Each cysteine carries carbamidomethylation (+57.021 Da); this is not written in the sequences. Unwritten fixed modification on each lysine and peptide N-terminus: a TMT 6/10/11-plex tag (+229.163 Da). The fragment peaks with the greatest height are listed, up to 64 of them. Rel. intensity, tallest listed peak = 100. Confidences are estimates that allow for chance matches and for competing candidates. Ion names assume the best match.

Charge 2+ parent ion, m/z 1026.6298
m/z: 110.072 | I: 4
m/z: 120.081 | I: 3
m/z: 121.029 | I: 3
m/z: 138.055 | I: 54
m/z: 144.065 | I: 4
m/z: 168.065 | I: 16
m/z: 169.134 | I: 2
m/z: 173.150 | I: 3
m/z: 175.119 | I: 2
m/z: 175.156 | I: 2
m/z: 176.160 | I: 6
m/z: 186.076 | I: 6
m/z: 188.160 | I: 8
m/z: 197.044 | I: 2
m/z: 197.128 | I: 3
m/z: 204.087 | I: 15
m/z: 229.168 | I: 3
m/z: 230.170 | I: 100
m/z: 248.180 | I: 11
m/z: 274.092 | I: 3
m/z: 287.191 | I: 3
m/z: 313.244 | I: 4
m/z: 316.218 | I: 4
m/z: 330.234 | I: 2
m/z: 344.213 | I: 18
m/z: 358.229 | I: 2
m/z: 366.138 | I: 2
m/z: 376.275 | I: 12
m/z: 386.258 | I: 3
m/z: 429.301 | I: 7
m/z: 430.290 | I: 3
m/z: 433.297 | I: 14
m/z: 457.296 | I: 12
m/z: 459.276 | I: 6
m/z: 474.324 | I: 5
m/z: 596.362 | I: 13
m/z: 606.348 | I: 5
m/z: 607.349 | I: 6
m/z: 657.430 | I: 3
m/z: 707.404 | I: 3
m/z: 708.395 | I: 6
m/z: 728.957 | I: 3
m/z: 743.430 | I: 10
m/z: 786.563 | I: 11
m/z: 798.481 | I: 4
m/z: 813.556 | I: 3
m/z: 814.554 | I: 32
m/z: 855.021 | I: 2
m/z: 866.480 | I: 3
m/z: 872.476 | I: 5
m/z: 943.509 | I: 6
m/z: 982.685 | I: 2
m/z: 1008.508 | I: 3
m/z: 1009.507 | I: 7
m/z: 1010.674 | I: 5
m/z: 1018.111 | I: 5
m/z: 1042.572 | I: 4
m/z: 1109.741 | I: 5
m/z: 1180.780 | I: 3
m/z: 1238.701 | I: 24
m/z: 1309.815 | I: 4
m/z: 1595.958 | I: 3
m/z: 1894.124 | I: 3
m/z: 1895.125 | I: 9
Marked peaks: y1 +K (376.275); y2 +G (433.297); y3 +Y (596.362); y4 +F (743.430); y5 +E (872.476); y6 +A (943.509); y7 +V (1042.572); y9 +PV (1238.701); y10 +K (1595.958); y10++ (798.481); y11++ +L (855.021); b1 +N (344.213); b2 +L (457.296); b3 +K (814.554); b5 +PV (1010.674); b6 +V (1109.741); b7 +A (1180.780); b8 +E (1309.815); b9++ +F (728.957); a1 (316.218); a2 (429.301); a3 (786.563); a5 (982.685); p-NH3++ (1018.111); imm. F (120.081); tag ion (230.170)
Match: NLKPVVAEFYGK
Estimated probability: 0.99
Competing matches: -
PTMs: only the fixed ones
Monoisotopic mass: 2051.2388 Da
Explained intensity: 58%
Backbone bonds with an ion: 10 of 11
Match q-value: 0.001

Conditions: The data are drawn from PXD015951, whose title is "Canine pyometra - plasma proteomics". This one is from Canis lupus familiaris. Lithium-heparin plasma; BCA, reduction (DTT), alkylation (IAA), acetone precipitation, trypsin digestion; TMT sixplex labelling with pooled internal standard at 126; nanoLC C18 50 cm, 120 min gradient; Q Exactive Plus DDA Top8 positive mode, HCD. Sample conditions: material: blood plasma. The protease used was trypsin. For these measurements the instrument was Q Exactive Plus.